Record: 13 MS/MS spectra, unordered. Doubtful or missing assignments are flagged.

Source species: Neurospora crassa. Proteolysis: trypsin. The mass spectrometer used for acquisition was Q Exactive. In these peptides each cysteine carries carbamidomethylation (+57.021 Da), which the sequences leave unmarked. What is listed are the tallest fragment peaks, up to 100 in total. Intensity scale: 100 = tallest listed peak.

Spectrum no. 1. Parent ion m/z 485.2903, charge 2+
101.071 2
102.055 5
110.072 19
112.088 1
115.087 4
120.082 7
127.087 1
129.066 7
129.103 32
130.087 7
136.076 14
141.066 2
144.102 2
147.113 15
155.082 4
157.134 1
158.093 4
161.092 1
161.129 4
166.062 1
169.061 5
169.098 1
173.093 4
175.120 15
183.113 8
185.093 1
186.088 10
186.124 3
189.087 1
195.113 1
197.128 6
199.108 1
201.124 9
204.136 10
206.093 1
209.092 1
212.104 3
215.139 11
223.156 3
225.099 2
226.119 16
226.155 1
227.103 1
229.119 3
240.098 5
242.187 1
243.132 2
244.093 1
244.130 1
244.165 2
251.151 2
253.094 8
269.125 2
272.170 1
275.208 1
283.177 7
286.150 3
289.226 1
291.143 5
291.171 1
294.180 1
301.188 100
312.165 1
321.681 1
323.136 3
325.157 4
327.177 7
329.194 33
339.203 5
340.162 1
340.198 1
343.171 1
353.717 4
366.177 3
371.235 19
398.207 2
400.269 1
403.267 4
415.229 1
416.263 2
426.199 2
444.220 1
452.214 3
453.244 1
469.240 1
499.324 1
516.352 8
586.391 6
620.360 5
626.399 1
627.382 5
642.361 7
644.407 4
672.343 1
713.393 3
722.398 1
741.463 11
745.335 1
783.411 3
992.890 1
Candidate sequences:
- IDPQLNK[Methyl]K (prob. 0.85)
Share of listed intensity explained: 22%
Neutral mass: 968.566 Da
Peak annotations: 147.113 (y1), 289.226 (y2), 403.267 (y3), 516.352 (y4), 644.407 (y5), 741.463 (y6), 371.235 (y6(2+)), 229.119 (b2), 129.103 (y1-H2O), 130.087 (y1-NH3), 499.324 (y4-NH3), 627.382 (y5-NH3), 201.124 (a2), 101.071 (Q immonium)

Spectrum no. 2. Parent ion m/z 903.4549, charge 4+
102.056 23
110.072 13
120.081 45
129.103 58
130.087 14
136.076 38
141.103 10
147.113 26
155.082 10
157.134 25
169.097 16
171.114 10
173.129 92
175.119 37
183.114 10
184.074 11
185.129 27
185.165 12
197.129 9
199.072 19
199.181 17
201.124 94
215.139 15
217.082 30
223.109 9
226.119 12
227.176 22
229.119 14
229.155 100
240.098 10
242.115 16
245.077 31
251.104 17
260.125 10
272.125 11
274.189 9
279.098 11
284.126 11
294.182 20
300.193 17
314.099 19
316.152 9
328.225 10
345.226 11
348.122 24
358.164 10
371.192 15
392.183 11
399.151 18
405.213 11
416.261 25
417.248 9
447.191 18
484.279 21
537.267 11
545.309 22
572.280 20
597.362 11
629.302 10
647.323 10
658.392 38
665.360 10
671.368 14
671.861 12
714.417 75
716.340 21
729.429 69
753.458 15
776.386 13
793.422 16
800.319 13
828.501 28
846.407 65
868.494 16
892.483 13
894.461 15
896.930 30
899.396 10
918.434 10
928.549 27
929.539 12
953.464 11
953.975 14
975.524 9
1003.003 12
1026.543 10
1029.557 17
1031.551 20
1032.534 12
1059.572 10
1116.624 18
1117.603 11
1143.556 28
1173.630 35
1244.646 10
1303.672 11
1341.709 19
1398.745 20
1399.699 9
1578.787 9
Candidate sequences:
- ILEQLGVDYIDESEVLTPADDTYHVQKDQFK isolated at M+2 (prob. 0.99)
Share of listed intensity explained: 33%
Neutral mass: 3609.790 Da (M+2 peak)
Peak annotations: 147.113 (y1), 294.182 (y2), 537.267 (y4), 665.360 (y5), 793.422 (y6), 892.483 (y7), 1029.557 (y8), 647.323 (y10(2+)), 846.407 (y14(2+)), 896.930 (y15(2+)), 953.464 (y16(2+)), 1003.003 (y17(2+)), 227.176 (b2), 484.279 (b4), 597.362 (b5), 753.458 (b7), 868.494 (b8), 1031.551 (b9), 129.103 (y1-H2O), 130.087 (y1-NH3), 405.213 (y3-NH3), 776.386 (y6-NH3), 1399.699 (b25-H2O(2+)), 199.181 (a2), 328.225 (a3), 272.125 (internal GVD), 284.126 (internal PAD), 316.152 (internal SEV), 358.164 (internal IDE), 371.192 (internal LEQ), 392.183 (internal DYI), 399.151 (internal PADD), 102.056 (E immonium), 110.072 (H immonium), 120.081 (F immonium), 136.076 (Y immonium)

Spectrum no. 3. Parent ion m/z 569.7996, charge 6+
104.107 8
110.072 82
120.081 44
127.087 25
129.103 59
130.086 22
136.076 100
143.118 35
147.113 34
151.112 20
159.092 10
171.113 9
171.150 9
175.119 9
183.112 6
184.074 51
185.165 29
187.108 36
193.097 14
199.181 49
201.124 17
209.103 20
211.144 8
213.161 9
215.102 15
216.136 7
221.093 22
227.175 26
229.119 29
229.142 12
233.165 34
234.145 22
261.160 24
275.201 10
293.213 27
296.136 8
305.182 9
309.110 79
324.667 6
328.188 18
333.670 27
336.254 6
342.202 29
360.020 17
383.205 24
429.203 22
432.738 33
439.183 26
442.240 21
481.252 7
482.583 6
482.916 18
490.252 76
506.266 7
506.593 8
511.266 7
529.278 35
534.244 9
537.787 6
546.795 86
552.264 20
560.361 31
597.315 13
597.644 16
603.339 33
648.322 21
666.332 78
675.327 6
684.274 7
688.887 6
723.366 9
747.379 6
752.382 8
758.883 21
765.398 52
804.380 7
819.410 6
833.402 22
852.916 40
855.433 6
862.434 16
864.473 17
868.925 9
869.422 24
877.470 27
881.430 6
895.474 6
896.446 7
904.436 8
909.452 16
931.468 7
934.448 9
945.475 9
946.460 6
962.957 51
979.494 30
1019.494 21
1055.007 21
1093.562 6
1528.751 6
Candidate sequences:
- YGPPEDLKELVDTAHAMGIAVLLDVVHSHASK isolated at M+1 (prob. 0.99)
Share of listed intensity explained: 66%
Neutral mass: 3412.754 Da (M+1 peak)
Peak annotations: 147.113 (y1), 234.145 (y2), 305.182 (y3), 442.240 (y4), 529.278 (y5), 666.332 (y6), 333.670 (y6(2+)), 765.398 (y7), 383.205 (y7(2+)), 864.473 (y8), 432.738 (y8(2+)), 979.494 (y9), 490.252 (y9(2+)), 546.795 (y10(2+)), 603.339 (y11(2+)), 221.093 (b2), 1528.751 (b14), 833.402 (b15(2+)), 868.925 (b16(2+)), 934.448 (b17(2+)), 962.957 (b18(2+)), 1019.494 (b19(2+)), 1055.007 (b20(2+)), 129.103 (y1-H2O), 130.086 (y1-NH3), 216.136 (y2-H2O), 511.266 (y5-H2O), 648.322 (y6-H2O), 324.667 (y6-H2O(2+)), 747.379 (y7-H2O), 481.252 (y9-H2O(2+)), 537.787 (y10-H2O(2+)), 193.097 (a2), 143.118 (internal GI-CO), 171.113 (internal GI), 185.165 (internal LV-CO), 187.108 (internal VD-CO), 199.181 (internal LL-CO), 201.124 (internal DL-CO), 209.103 (internal AH), 213.161 (internal LV), 215.102 (internal VD), 227.175 (internal LL), 229.119 (internal DL), 296.136 (internal SHA), 328.188 (internal LVD), 342.202 (internal ELV), 439.183 (internal PPED), 552.264 (internal PPEDL), 110.072 (H immonium), 136.076 (Y immonium), 869.422 (b16(2+) iso1)

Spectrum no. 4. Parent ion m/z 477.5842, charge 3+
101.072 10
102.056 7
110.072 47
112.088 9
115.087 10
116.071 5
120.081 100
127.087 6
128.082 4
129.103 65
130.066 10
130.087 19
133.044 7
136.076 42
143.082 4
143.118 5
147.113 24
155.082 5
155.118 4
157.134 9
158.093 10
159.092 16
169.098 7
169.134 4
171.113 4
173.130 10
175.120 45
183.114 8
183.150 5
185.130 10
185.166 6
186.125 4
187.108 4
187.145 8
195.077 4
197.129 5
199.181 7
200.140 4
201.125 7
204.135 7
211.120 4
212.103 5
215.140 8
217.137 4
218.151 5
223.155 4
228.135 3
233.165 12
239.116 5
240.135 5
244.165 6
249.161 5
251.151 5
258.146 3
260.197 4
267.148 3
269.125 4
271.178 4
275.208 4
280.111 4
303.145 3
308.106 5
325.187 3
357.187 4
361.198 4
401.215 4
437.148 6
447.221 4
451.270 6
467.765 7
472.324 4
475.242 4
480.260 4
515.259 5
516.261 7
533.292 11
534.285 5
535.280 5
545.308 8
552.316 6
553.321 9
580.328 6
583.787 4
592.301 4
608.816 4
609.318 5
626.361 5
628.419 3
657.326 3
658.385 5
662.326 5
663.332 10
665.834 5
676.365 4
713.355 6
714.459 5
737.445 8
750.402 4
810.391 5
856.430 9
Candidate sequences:
- VNGFRPPEPNRF isolated at M+1 (prob. 0.25)
Neutral mass: 1429.731 Da (M+1 peak)
Peak annotations: 533.292 (y4), 267.148 (y4(2+)), 662.326 (y5), 856.430 (y7), 608.816 (y10(2+)), 665.834 (y11(2+)), 516.261 (y4-NH3), 657.326 (y11-NH3(2+)), 750.402 (b7-H2O), 186.125 (a2), 102.056 (E immonium), 112.088 (R-NH3 immonium), 120.081 (F immonium), 609.318 (y10(2+) iso1), 663.332 (y5 iso1)

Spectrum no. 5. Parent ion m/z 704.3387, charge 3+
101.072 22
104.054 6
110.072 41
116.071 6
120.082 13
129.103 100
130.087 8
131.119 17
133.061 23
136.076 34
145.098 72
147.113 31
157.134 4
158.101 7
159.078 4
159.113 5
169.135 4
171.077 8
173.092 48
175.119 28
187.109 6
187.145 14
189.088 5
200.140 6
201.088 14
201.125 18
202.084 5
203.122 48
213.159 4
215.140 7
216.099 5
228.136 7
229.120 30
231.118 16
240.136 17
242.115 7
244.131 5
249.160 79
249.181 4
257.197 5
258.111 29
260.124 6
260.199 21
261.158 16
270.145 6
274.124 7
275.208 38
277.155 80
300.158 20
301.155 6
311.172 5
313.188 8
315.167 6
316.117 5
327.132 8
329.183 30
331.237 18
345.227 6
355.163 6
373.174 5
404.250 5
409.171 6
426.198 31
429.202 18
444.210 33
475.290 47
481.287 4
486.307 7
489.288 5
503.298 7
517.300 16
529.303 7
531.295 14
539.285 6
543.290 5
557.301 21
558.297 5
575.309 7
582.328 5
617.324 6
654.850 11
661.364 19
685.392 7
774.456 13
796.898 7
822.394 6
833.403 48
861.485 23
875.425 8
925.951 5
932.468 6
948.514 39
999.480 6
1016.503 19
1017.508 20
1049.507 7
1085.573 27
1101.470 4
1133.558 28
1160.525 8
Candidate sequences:
- TASTGTGFSSQHSSLSAAGVTR isolated at M+1 (prob. 0.80)
- TASTGTGFSSQ[Deamidated]HSSLSAAGVTR (prob. 0.10)
Deamidation and a 13C precursor both add about 1 Da.
Neutral mass: 2109.994 Da (M+1 peak)
Peak annotations, assuming the first: 175.119 (y1), 503.298 (y5), 661.364 (y7), 774.456 (y8), 861.485 (y9), 948.514 (y10), 1085.573 (y11), 543.290 (y11(2+)), 875.425 (y18(2+)), 925.951 (y19(2+)), 173.092 (b2), 260.124 (b3), 557.301 (y6-NH3), 242.115 (b3-H2O), 145.098 (a2), 216.099 (internal GTG), 228.136 (internal AGV), 329.183 (internal AGVT), 101.072 (Q immonium), 110.072 (H immonium), 120.082 (F immonium)

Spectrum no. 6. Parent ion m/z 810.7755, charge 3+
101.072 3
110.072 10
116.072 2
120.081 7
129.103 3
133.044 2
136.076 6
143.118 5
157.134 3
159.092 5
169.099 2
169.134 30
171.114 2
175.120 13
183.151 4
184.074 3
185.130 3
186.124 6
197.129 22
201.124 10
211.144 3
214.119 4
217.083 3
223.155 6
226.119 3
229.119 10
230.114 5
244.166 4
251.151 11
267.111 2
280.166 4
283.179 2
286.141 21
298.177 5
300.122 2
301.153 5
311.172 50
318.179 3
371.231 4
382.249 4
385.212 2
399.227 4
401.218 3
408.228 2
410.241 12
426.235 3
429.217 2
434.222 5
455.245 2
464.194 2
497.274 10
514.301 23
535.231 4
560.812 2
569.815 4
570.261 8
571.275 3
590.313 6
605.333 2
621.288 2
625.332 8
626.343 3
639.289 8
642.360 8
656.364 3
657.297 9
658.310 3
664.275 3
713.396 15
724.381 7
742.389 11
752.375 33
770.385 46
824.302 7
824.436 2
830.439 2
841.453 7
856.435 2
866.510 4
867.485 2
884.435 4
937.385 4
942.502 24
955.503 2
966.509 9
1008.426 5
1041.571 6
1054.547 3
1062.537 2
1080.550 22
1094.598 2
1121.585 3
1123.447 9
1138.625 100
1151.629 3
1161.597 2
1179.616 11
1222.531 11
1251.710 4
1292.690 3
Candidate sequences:
- HLGFDSIPVNVIPVTQAQPVE[Methyl]R (prob. 0.90)
Share of listed intensity explained: 77%
Neutral mass: 2429.305 Da
Peak annotations: 175.120 (y1), 318.179 (y2), 514.301 (y4), 642.360 (y5), 713.396 (y6), 841.453 (y7), 942.502 (y8), 1041.571 (y9), 1138.625 (y10), 569.815 (y10(2+)), 1251.710 (y11), 251.151 (b2), 455.245 (b4), 570.261 (b5), 657.297 (b6), 770.385 (b7), 434.222 (b8(2+)), 966.509 (b9), 1080.550 (b10), 1179.616 (b11), 590.313 (b11(2+)), 1292.690 (b12), 301.153 (y2-NH3), 497.274 (y4-NH3), 625.332 (y5-NH3), 824.436 (y7-NH3), 1121.585 (y10-NH3), 560.812 (y10-H2O(2+)), 639.289 (b6-H2O), 752.375 (b7-H2O), 1062.537 (b10-H2O), 1161.597 (b11-H2O), 223.155 (a2), 742.389 (a7), 1151.629 (a11), 143.118 (internal LG-CO), 169.134 (internal PV-CO), 171.114 (internal LG), 183.151 (internal IP-CO), 186.124 (internal VN-CO), 197.129 (internal PV), 201.124 (internal SI), 211.144 (internal IP), 214.119 (internal VN), 226.119 (internal QP), 230.114 (internal TQ), 280.166 (internal SIP-H2O), 298.177 (internal SIP), 311.172 (internal PVN), 410.241 (internal PVNV), 426.235 (internal PVTQ), 101.072 (Q immonium), 110.072 (H immonium), 120.081 (F immonium)

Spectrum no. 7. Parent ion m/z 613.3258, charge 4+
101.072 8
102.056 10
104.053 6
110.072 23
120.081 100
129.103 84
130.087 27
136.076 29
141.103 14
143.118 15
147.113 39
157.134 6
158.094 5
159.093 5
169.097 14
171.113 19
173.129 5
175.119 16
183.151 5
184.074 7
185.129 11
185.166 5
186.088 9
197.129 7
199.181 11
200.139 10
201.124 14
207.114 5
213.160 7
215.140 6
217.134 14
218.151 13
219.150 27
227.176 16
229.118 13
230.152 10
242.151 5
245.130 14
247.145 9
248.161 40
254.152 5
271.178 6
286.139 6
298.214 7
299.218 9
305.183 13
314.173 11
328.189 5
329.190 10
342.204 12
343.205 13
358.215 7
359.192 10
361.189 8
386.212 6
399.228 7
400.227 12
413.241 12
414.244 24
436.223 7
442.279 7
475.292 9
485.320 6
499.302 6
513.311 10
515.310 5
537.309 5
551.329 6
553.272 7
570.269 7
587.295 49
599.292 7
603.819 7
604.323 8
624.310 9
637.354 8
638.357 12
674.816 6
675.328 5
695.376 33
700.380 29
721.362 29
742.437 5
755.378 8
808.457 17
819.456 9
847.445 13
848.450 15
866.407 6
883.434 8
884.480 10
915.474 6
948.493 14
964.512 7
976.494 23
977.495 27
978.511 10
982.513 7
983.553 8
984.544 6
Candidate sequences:
- VFAKPFLGQLGN[Deamidated]GHVQGVYSMAK isolated at M+1 (prob. 0.85)
Share of listed intensity explained: 38%
Neutral mass: 2449.274 Da (M+1 peak)
Peak annotations: 147.113 (y1), 218.151 (y2), 436.223 (y4), 599.292 (y5), 755.378 (y7), 883.434 (y8), 982.513 (y9), 674.816 (y13(2+)), 587.295 (y17(3+)), 247.145 (b2), 551.329 (b10(2+)), 637.354 (b12(2+)), 129.103 (y1-H2O), 130.087 (y1-NH3), 200.139 (y2-H2O), 201.124 (y2-NH3), 866.407 (y8-NH3), 219.150 (a2), 286.139 (internal LGN[Deamidated]), 358.215 (internal PFL), 101.072 (Q immonium), 104.053 (M immonium), 110.072 (H immonium), 120.081 (F immonium), 136.076 (Y immonium)

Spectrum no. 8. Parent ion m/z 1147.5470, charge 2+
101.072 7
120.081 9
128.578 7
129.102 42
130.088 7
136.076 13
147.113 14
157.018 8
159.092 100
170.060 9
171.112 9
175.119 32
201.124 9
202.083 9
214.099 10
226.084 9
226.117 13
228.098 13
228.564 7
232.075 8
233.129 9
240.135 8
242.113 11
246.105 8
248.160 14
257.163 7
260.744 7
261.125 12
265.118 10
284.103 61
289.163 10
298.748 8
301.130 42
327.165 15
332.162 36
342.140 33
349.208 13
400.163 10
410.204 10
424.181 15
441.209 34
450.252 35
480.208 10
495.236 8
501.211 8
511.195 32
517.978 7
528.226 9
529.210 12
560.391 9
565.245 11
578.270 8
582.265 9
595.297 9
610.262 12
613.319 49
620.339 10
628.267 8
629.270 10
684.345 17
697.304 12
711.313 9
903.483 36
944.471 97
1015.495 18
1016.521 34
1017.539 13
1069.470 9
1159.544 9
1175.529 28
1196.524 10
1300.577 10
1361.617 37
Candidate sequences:
- WNSGTVTSVSVCAPYAYTTTK isolated at M+1 (prob. 0.99)
Share of listed intensity explained: 56%
Neutral mass: 2293.079 Da (M+1 peak)
Peak annotations: 147.113 (y1), 248.160 (y2), 349.208 (y3), 450.252 (y4), 613.319 (y5), 684.345 (y6), 944.471 (y8), 1015.495 (y9), 1175.529 (y10), 1361.617 (y12), 301.130 (b2), 129.102 (y1-H2O), 130.088 (y1-NH3), 595.297 (y5-H2O), 284.103 (b2-NH3), 528.226 (b5-H2O), 529.210 (b5-NH3), 628.267 (b6-NH3), 201.124 (internal TV), 202.083 (internal NS), 232.075 (internal CA), 233.129 (internal PY-CO), 261.125 (internal PY), 265.118 (internal YT), 332.162 (internal APY), 136.076 (Y immonium), 159.092 (W immonium), 629.270 (b6-NH3 iso1)

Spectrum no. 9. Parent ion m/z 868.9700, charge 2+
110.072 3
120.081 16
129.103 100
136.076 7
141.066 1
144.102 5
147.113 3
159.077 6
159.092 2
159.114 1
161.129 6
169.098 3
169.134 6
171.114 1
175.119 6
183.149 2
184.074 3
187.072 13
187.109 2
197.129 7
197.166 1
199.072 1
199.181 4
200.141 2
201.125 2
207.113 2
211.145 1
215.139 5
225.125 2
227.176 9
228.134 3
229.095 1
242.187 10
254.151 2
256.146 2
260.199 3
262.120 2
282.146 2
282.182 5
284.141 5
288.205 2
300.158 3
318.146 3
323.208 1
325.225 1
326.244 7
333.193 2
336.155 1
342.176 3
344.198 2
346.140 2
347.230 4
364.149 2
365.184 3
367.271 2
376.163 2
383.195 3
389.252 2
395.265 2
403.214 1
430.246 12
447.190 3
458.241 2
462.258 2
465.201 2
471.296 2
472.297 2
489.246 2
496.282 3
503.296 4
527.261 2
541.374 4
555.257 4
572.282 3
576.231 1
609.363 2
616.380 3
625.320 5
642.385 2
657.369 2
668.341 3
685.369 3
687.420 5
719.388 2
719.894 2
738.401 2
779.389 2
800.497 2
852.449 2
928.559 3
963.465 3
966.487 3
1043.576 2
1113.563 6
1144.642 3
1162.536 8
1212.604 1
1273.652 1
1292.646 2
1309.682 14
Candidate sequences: no reliable match
Neutral mass: 1735.925 Da

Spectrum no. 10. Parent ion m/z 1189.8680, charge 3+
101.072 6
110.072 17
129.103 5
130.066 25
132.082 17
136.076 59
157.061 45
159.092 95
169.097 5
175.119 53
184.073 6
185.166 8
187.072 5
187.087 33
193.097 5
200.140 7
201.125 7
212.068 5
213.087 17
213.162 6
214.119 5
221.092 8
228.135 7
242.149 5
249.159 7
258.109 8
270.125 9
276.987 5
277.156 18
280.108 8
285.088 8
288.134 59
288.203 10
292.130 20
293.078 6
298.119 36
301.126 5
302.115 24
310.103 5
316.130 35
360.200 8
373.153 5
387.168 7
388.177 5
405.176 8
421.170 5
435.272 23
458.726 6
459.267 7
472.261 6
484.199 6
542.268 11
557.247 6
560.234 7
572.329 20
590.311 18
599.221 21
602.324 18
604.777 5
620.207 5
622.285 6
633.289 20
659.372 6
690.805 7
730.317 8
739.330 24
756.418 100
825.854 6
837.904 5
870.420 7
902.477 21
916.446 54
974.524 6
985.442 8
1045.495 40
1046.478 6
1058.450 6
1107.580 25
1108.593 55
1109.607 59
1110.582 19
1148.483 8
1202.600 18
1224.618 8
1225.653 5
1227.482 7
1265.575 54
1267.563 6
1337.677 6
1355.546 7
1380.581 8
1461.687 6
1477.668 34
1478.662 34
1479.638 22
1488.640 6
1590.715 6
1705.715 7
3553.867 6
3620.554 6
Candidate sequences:
- EWWDAEQYHQLYLVNNPDGYECPSHFLR isolated at M+1 (prob. 0.95)
Share of listed intensity explained: 61%
Neutral mass: 3566.582 Da (M+1 peak)
Peak annotations: 175.119 (y1), 288.203 (y2), 435.272 (y3), 572.329 (y4), 659.372 (y5), 756.418 (y6), 916.446 (y7), 458.726 (y7(2+)), 1045.495 (y8), 604.777 (y9(2+)), 1265.575 (y10), 633.289 (y10(2+)), 1380.581 (y11), 690.805 (y11(2+)), 1477.668 (y12), 739.330 (y12(2+)), 1705.715 (y14), 316.130 (b2), 730.317 (y12-H2O(2+)), 298.119 (b2-H2O), 484.199 (b3-H2O), 599.221 (b4-H2O), 1227.482 (b9-H2O), 1355.546 (b10-H2O), 288.134 (a2), 185.166 (internal LV-CO), 187.072 (internal DA), 193.097 (internal GY-CO), 213.087 (internal PD), 213.162 (internal LV), 214.119 (internal VN), 221.092 (internal GY), 242.149 (internal QL), 249.159 (internal LY-CO), 258.109 (internal EQ), 277.156 (internal LY), 292.130 (internal QY), 302.115 (internal WD), 373.153 (internal WDA), 421.170 (internal EQY), 557.247 (internal QYHQ), 101.072 (Q immonium), 110.072 (H immonium), 136.076 (Y immonium), 159.092 (W immonium), 1478.662 (y12 iso1)

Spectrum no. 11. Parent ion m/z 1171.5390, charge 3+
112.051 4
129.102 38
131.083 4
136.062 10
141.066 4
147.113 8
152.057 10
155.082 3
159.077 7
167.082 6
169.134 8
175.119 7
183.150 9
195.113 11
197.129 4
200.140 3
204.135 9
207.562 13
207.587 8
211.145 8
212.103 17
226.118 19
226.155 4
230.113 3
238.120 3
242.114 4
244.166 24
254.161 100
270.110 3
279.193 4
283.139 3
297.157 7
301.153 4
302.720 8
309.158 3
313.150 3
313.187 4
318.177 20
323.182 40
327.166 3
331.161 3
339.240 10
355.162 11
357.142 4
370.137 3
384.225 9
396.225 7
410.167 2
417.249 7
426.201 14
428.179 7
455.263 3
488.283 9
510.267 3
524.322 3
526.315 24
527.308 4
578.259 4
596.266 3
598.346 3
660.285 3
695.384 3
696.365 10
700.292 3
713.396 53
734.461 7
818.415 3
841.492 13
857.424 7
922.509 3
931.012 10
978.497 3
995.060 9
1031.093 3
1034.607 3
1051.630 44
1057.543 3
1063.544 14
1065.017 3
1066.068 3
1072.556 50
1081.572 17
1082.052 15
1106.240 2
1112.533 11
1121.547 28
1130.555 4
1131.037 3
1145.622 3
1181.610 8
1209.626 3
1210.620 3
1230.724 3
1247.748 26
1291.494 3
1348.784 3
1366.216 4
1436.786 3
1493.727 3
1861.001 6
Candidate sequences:
- ASATDS[Phospho]ANESES[Phospho]AAAKPQEASTPVPIKPQAVNGK isolated at M+1 (prob. 0.40)
- ASATDS[Phospho]ANES[Phospho]ESAAAKPQEASTPVPIKPQAVNGK isolated at M+1 (prob. 0.35)
- ASATDSANES[Phospho]ES[Phospho]AAAKPQEASTPVPIKPQAVNGK isolated at M+1 (prob. 0.05)
- ASAT[Phospho]DSANESES[Phospho]AAAKPQEASTPVPIKPQAVNGK isolated at M+1 (prob. 0.05)
The peaks do not settle the modification site.
Neutral mass: 3511.595 Da (M+1 peak)
Peak annotations, assuming the first: 147.113 (y1), 204.135 (y2), 318.177 (y3), 417.249 (y4), 488.283 (y5), 713.396 (y7), 841.492 (y8), 1051.630 (y10), 526.315 (y10(2+)), 1247.748 (y12), 1348.784 (y13), 1861.001 (y18), 931.012 (y18(2+)), 995.060 (y19(2+)), 159.077 (b2), 230.113 (b3), 331.161 (b4), 129.102 (y1-H2O), 301.153 (y3-NH3), 696.365 (y7-NH3), 1034.607 (y10-NH3), 1230.724 (y12-NH3), 922.509 (y18-NH3(2+)), 141.066 (b2-H2O), 212.103 (b3-H2O), 313.150 (b4-H2O), 428.179 (b5-H2O), 700.292 (b8-H3PO4), 131.083 (a2), 297.157 (internal PQA), 339.240 (internal PIK), 355.162 (internal PQE), 396.225 (internal PQAV), 426.201 (internal PQEA), 510.267 (internal PQAVN)

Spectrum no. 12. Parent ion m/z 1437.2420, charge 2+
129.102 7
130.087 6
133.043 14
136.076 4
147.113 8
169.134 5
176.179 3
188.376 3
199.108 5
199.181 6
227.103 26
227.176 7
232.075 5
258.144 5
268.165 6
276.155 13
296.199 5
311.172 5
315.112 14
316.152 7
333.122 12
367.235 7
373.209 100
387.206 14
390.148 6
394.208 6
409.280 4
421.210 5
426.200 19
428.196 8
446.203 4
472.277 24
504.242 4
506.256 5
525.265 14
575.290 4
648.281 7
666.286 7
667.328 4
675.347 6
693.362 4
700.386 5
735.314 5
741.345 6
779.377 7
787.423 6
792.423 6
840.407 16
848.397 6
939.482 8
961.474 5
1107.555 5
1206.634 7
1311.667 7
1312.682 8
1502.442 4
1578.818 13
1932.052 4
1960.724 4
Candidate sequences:
- ILCATGYSLVSEPGLPVNDVSEVVPEK isolated at M+1 (prob. 0.90)
Share of listed intensity explained: 69%
Neutral mass: 2872.469 Da (M+1 peak)
Peak annotations: 147.113 (y1), 276.155 (y2), 373.209 (y3), 472.277 (y4), 700.386 (y6), 787.423 (y7), 1311.667 (y12), 227.176 (b2), 387.206 (b3), 779.377 (b7), 129.102 (y1-H2O), 130.087 (y1-NH3), 258.144 (y2-H2O), 848.397 (b8-H2O), 961.474 (b9-H2O), 199.181 (a2), 199.108 (internal EP-CO), 227.103 (internal EP), 232.075 (internal CA), 268.165 (internal PGL), 296.199 (internal VVP), 311.172 (internal PVN), 315.112 (internal CAT-H2O), 316.152 (internal VSE), 333.122 (internal CAT), 367.235 (internal GLPV), 421.210 (internal GYSL), 426.200 (internal PVND), 525.265 (internal PVNDV), 133.043 (C(cam) immonium), 136.076 (Y immonium)

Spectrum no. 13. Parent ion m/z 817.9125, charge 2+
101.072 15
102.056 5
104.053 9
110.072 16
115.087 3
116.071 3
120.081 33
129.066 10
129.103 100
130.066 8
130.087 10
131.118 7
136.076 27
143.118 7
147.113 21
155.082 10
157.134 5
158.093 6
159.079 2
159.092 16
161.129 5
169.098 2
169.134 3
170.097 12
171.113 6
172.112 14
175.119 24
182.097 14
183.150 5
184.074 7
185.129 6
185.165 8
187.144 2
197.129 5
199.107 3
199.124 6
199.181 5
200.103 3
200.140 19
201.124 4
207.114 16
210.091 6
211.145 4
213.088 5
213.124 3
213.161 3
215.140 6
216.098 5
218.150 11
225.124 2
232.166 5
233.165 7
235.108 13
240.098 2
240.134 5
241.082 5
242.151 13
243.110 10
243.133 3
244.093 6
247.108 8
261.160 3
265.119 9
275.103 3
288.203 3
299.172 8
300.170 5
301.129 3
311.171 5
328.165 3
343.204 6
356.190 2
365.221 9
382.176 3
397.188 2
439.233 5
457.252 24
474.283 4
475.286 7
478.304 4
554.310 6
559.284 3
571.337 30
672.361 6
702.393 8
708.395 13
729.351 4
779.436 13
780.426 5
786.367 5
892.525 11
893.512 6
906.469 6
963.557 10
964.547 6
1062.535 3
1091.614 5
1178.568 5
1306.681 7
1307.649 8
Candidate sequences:
- GAAKEE[Methyl]EWNQLFAK (prob. 0.45)
- GAAKEEE[Methyl]WNQLFAK (prob. 0.45)
The peaks do not settle the modification site.
Neutral mass: 1633.810 Da
Peak annotations, assuming the first: 147.113 (y1), 218.150 (y2), 365.221 (y3), 478.304 (y4), 906.469 (y7), 1178.568 (y9), 1307.649 (y10), 129.066 (b2), 200.103 (b3), 729.351 (b7), 129.103 (y1-H2O), 130.087 (y1-NH3), 200.140 (y2-H2O), 201.124 (y2-NH3), 311.171 (b4-NH3), 439.233 (b5-H2O), 101.072 (a2), 102.056 (E immonium), 120.081 (F immonium), 159.092 (W immonium)